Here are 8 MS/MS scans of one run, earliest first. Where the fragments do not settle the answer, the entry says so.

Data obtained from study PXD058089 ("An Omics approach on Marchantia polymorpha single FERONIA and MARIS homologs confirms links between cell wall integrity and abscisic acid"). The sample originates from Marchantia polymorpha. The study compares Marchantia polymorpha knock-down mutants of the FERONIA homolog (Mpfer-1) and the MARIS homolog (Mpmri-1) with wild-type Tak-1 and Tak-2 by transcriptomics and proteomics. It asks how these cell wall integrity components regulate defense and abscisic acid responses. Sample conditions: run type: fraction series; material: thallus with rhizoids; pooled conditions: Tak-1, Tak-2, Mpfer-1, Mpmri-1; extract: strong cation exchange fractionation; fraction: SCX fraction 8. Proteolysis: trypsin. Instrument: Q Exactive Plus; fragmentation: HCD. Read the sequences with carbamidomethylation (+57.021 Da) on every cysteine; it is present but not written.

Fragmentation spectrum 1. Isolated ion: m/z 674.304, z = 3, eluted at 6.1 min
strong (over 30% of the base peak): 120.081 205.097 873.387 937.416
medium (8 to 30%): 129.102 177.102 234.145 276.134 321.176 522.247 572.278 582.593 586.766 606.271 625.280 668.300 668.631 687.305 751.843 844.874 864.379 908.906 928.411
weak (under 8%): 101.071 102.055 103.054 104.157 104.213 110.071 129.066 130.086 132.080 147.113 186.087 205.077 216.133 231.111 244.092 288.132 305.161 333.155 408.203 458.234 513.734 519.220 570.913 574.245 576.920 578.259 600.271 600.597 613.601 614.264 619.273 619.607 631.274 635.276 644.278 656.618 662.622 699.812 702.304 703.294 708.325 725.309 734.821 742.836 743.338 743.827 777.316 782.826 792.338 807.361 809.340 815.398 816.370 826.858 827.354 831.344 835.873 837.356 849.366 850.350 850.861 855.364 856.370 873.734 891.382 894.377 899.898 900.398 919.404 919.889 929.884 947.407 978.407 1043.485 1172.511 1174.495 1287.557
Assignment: FGAGGESKDEGGNKDNHSSK (99%)
PTMs: none
Chemical formula: C81H125N27O34
Bond coverage: 17 of 19
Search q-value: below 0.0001
Measured neutral mass: 2019.890 Da
Peak labels: {"y_1": 147.113, "y_2": 234.145, "y_3": 321.176, "y_4": 458.234, "y_5": 572.278, "y_6": 687.305, "y_7": 815.398, "y_7^2+": 408.203, "y_10": 1043.485, "y_10^2+": 522.247, "y_11^2+": 586.766, "y_12": 1287.557, "y_12^2+": 644.278, "y_13^2+": 708.325, "y_14^2+": 751.843, "y_15^2+": 816.370, "y_16^2+": 844.874, "y_17^2+": 873.387, "y_17^3+": 582.593, "y_18^2+": 908.906, "y_18^3+": 606.271, "y_19^2+": 937.416, "y_19^3+": 625.280, "b_2": 205.097, "b_3": 276.134, "b_4": 333.155, "b_6": 519.220, "b_9": 849.366, "b_10": 978.407, "b_15^2+": 725.309, "b_17^2+": 850.861, "b_18^2+": 894.377, "y_1-H2O": 129.102, "y_1-NH3": 130.086, "y_2-H2O": 216.133, "y_10-NH3^2+": 513.734, "y_11-NH3^2+": 578.259, "y_12-H2O^2+": 635.276, "y_13-NH3^2+": 699.812, "y_14-H2O^2+": 742.836, "y_14-NH3^2+": 743.338, "y_15-H2O^2+": 807.361, "y_16-H2O^2+": 835.873, "y_17-H2O^2+": 864.379, "y_18-H2O^2+": 899.898, "y_18-NH3^2+": 900.398, "y_19-H2O^2+": 928.411, "a_2": 177.102, "a_4": 305.161, "p-H2O^3+": 668.300, "p-NH3^3+": 668.631, "int GA-CO": 101.071, "int GA": 129.066, "int GAG": 186.087, "int GGE": 244.092, "immonium E": 102.055, "immonium H": 110.071, "immonium F": 120.081}

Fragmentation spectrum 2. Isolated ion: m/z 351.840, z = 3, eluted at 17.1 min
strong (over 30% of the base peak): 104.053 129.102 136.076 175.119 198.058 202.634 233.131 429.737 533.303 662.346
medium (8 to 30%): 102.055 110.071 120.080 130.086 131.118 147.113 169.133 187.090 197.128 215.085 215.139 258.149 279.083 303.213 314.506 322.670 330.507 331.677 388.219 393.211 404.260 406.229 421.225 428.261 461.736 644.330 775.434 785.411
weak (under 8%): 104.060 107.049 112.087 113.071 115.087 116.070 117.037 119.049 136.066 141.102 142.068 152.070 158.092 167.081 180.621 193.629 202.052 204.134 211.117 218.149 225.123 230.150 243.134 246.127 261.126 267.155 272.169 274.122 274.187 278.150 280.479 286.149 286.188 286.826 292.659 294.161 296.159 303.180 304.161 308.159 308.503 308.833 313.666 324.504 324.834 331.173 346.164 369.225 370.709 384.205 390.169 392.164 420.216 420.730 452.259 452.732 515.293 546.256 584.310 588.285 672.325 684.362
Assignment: MM[Oxidation]IEETKR (80%) or M[Oxidation]MIEETKR (15%)
Positional isomers that this scan does not fully resolve.
Measured neutral mass: 1052.498 Da
Peak labels under the best match: {"y_1": 175.119, "y_2": 303.213, "y_3": 404.260, "y_3^2+": 202.634, "y_4": 533.303, "y_4^2+": 267.155, "y_5": 662.346, "y_5^2+": 331.677, "y_6": 775.434, "y_6^2+": 388.219, "y_7^2+": 461.736, "y_7^3+": 308.159, "b_2": 279.083, "b_3": 392.164, "y_1-NH3": 158.092, "y_2-NH3": 286.188, "y_3-H2O^2+": 193.629, "y_4-H2O": 515.293, "y_4-H2O^2+": 258.149, "y_5-H2O": 644.330, "y_5-H2O^2+": 322.670, "y_7-CH4SO^2+": 429.737, "y_7-H2O^2+": 452.732, "b_2-CH4SO": 215.085, "p-CH4SO^3+": 330.507, "p-NH3^3+": 346.164, "int IE-CO": 215.139, "int IE-H2O": 225.123, "int TK": 230.150, "int M[Oxidation]I-CO": 233.131, "int IE": 243.134, "int M[Oxidation]I": 261.126, "int M[Oxidation]IE": 390.169, "immonium E": 102.055, "immonium M": 104.053, "immonium R-NH3": 112.087}

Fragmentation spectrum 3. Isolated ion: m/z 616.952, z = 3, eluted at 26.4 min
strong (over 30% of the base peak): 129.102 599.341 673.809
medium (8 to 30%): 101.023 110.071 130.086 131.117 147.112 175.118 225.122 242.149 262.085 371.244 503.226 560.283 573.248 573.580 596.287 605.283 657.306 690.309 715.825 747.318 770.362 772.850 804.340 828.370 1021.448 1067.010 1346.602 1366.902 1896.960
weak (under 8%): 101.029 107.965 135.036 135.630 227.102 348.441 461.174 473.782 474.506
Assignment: IQNM[Oxidation]PEVHGHPGEMEK (90%)
PTMs: oxidation on M4
Chemical formula: C77H121N23O26S2
Bond coverage: 7 of 15
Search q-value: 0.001
Measured neutral mass: 1847.834 Da
Peak labels: {"y_1": 147.112, "y_6": 690.309, "y_9": 1021.448, "y_12": 1346.602, "y_12^2+": 673.809, "y_13^2+": 747.318, "y_14^2+": 804.340, "b_2": 242.149, "b_4": 503.226, "b_12^2+": 657.306, "y_1-H2O": 129.102, "y_1-NH3": 130.086, "b_2-NH3": 225.122, "immonium H": 110.071}

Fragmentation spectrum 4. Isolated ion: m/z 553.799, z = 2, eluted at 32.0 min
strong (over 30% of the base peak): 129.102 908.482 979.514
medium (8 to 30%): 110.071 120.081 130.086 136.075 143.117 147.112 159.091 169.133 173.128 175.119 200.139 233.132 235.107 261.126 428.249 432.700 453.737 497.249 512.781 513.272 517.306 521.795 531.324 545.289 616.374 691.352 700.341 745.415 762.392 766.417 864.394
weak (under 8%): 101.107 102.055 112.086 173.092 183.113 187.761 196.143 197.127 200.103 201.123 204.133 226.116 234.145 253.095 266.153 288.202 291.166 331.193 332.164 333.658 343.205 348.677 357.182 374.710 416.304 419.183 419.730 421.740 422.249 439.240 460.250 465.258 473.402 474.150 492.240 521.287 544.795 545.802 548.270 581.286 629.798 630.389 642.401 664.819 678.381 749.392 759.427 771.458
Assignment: LSM[Oxidation]EVDKLR (90%)
PTMs: oxidation on M3
Chemical formula: C46H83N13O16S
Bond coverage: 7 of 8
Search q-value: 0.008
Measured neutral mass: 1105.583 Da
Peak labels: {"y_1": 175.119, "y_2": 288.202, "y_4": 531.324, "y_5": 630.389, "y_6": 759.427, "y_7^2+": 453.737, "y_8^2+": 497.249, "b_2": 201.123, "y_7-CH4SO^2+": 421.740, "y_8-CH4SO^2+": 465.258, "b_2-H2O": 183.113, "a_2": 173.128, "p-CH4SO^2+": 521.795, "p-H2O^2+": 544.795, "p-NH3^2+": 545.289, "immonium K": 101.107, "immonium E": 102.055, "immonium R-NH3": 112.086}

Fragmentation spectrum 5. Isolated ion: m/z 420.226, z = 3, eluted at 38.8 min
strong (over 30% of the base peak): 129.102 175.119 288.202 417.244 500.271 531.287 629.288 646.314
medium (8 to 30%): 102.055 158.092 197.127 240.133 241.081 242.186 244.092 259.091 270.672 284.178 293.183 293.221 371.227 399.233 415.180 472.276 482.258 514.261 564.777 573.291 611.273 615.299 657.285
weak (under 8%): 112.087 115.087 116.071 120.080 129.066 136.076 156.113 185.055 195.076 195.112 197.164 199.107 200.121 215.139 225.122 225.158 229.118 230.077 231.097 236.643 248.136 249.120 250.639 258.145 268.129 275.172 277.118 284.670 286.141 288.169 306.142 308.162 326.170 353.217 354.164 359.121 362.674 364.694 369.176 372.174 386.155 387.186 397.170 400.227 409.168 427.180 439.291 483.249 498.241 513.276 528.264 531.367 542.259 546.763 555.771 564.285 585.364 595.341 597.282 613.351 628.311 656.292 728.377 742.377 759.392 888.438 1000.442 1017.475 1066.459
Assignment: LKEEIDNEIR (99%)
PTMs: none
Chemical formula: C53H91N15O20
Bond coverage: 9 of 9
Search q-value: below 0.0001
Measured neutral mass: 1257.656 Da
Peak labels: {"y_1": 175.119, "y_2": 288.202, "y_3": 417.244, "y_4": 531.287, "y_5": 646.314, "y_6": 759.392, "y_7": 888.438, "y_8": 1017.475, "y_9^2+": 573.291, "b_2": 242.186, "b_3": 371.227, "b_4": 500.271, "b_4^2+": 250.639, "b_5": 613.351, "b_6": 728.377, "b_6^2+": 364.694, "y_1-NH3": 158.092, "y_3-H2O": 399.233, "y_3-H2O^2+": 200.121, "y_4-H2O": 513.276, "y_4-NH3": 514.261, "y_5-NH3": 629.288, "y_6-NH3": 742.377, "y_9-H2O^2+": 564.285, "y_9-NH3^2+": 564.777, "b_2-NH3": 225.158, "b_3-H2O": 353.217, "b_4-H2O": 482.258, "b_5-H2O": 595.341, "a_4": 472.276, "int ID": 229.118, "int DN": 230.077, "int EE-CO": 231.097, "int KE-H2O": 240.133, "int EE-H2O": 241.081, "int NE": 244.092, "int KE": 258.145, "int EE": 259.091, "int EEI-H2O": 354.164, "int DNE": 359.121, "int KEE-H2O": 369.176, "int EEI": 372.174, "int KEE": 387.186, "immonium E": 102.055, "immonium R-NH3": 112.087}

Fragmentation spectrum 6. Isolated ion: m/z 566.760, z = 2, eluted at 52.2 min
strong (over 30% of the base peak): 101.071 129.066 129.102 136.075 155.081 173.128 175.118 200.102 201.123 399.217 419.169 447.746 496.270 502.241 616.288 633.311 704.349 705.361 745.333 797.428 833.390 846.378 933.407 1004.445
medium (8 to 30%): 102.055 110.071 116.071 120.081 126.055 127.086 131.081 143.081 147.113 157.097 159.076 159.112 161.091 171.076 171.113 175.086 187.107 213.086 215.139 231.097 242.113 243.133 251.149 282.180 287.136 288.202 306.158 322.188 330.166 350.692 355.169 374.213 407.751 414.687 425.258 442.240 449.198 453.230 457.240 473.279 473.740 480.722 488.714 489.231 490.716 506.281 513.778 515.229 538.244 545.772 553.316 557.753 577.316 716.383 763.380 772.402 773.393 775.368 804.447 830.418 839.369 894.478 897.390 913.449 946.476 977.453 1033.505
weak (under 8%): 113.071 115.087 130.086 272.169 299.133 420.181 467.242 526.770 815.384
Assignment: GAASTEYFMR (99%)
PTMs: none
Chemical formula: C49H73N13O16S
Bond coverage: 9 of 9
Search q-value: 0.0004
Measured neutral mass: 1131.505 Da
Peak labels: {"y_1": 175.118, "y_2": 306.158, "y_3": 453.230, "y_4": 616.288, "y_5": 745.333, "y_6": 846.378, "y_7": 933.407, "y_8": 1004.445, "y_9^2+": 538.244, "b_2": 129.066, "b_3": 200.102, "b_4": 287.136, "y_6-H2O^2+": 414.687, "a_2": 101.071, "p-H2O^2+": 557.753, "immonium E": 102.055, "immonium F": 120.081, "immonium Y": 136.075}
Further peaks fit a co-eluting peptide: VSLEACVQAR/2 at m/z 566.79, with b_2 187.107, y_3 374.213, y_4 473.279, y_5 633.311, y_6 704.349, y_7 833.390, y_8 946.476, y_9 1033.505

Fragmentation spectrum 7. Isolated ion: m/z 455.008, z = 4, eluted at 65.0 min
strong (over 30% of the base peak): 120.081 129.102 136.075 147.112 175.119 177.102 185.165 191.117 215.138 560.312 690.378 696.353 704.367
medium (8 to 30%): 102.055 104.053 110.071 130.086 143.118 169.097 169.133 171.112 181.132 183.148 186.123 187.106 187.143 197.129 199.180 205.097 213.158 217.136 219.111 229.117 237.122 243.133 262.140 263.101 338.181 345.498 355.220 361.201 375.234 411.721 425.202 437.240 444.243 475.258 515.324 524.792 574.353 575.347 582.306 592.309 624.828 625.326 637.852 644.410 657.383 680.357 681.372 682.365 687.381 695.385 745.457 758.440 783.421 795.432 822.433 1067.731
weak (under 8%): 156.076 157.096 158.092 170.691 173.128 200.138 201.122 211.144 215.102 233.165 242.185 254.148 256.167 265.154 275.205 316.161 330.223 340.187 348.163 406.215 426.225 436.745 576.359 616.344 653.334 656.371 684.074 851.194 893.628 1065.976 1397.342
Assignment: VDTKVPIEITM[Oxidation]GELKK (90%)
PTMs: oxidation on M11
Chemical formula: C80H141N19O26S
Bond coverage: 8 of 15
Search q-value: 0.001
Measured neutral mass: 1816.003 Da
Peak labels: {"y_1": 147.112, "y_2": 275.205, "y_5": 574.353, "y_6^2+": 361.201, "y_7": 822.433, "y_7^2+": 411.721, "y_11^2+": 637.852, "y_12^2+": 687.381, "b_2": 215.102, "b_4": 444.243, "y_1-H2O": 129.102, "y_1-NH3": 130.086, "y_6-NH3": 704.367, "y_7-CH4SO": 758.440, "a_2": 187.106, "immonium E": 102.055, "immonium M": 104.053}

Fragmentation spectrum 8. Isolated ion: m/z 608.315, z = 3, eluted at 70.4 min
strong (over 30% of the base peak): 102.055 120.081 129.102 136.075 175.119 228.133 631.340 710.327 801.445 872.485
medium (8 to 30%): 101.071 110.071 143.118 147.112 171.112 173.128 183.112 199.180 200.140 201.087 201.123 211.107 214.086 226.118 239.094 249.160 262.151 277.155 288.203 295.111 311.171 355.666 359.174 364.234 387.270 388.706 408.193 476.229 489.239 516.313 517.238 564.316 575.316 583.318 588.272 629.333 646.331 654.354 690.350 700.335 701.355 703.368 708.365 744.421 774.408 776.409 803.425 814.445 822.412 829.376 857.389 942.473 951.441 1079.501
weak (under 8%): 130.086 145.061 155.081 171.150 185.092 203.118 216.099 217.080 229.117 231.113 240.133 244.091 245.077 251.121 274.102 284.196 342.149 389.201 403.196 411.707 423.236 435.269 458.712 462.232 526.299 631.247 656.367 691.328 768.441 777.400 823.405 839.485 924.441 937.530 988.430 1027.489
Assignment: LLHAEGSNEAGLDEVLR (99%)
PTMs: none
Chemical formula: C77H127N23O28
Bond coverage: 14 of 16
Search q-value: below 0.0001
Measured neutral mass: 1821.923 Da
Peak labels: {"y_1": 175.119, "y_2": 288.203, "y_3": 387.270, "y_4": 516.313, "y_5": 631.340, "y_6": 744.421, "y_7": 801.445, "y_8": 872.485, "b_3": 364.234, "b_4": 435.269, "b_5": 564.316, "b_6^2+": 311.171, "b_7": 708.365, "b_8": 822.412, "b_8^2+": 411.707, "b_9": 951.441, "b_9^2+": 476.229, "b_11": 1079.501, "b_7-H2O": 690.350, "b_8-NH3^2+": 403.196, "b_14-NH3^2+": 710.327, "a_2": 199.180, "int EGS": 274.102, "immonium E": 102.055, "immonium H": 110.071}